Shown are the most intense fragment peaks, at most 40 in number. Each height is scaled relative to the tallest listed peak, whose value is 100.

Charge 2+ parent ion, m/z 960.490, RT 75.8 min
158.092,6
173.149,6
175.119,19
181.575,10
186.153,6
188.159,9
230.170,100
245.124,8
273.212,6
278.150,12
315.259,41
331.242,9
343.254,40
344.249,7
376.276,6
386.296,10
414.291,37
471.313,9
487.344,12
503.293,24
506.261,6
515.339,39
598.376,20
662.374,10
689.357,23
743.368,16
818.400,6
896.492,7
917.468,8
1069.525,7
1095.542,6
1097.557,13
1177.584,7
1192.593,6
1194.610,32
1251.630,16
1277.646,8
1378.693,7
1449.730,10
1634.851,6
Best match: (tmt)-LATM(ox)PPM(ox)VEGEGLASR
Assignment confidence: 99%
Calculated mass: 1918.9695 Da; Matched intensity: 71%; Bond coverage: 9 of 15; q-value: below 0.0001; From protein: Ankyrin-2 (Ank2, Q8C8R3); Position in protein: 1014-1029; Taxon: Mus musculus; Order not fixed by the main ion series: P5-M7, G10-E11, G12-S15
Peak annotations: 158.09 y1-17; 175.12 y1; 230.17 tag ion; 245.12 y2-17; 315.26 a1; 343.25 b1; 386.30 a2; 414.29 b2; 487.34 a3; 503.29 y5; 515.34 b3; 598.38 b4-64; 662.37 b4; 689.36 y7; 818.40 y8; 917.47 y9; 1097.56 y11-64; 1194.61 y12-64

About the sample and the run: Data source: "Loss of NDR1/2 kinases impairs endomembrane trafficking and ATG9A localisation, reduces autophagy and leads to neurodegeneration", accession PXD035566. Origin (species): Mus musculus. The sample: strain: C57BL/6J background; material: hippocampus; time: postnatal day 20; extract: total proteome (phospho-enrichment flow-through), high-pH reversed-phase fraction; tmt mix: 5 control and 5 Ndr1/2 double knockout hippocampi; fraction: high-pH fraction 4. Peptides were produced with trypsin as the protease. Precursors were fragmented using HCD; instrument: Orbitrap Eclipse.